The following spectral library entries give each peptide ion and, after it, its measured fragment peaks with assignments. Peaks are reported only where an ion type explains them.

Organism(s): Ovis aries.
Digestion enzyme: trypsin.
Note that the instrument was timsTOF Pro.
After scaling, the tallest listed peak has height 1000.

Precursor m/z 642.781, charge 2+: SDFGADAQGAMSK
	244.092	161 internal GAD
	337.670	211 y7-H2O²⁺
	365.188	470 y3
	391.160	276 internal DFGA
	407.154	178 b4
	493.246	355 y5
	533.236	234 y11-NH3²⁺
	541.753	424 y11²⁺
	604.279	197 y6-NH3
	621.303	204 y6
	633.776	188 precursor-H2O²⁺
	692.341	964 y7
	807.359	1000 y8
	878.400	418 y9
	935.430	661 y10
	1082.498	191 y11
Conf.: 0.99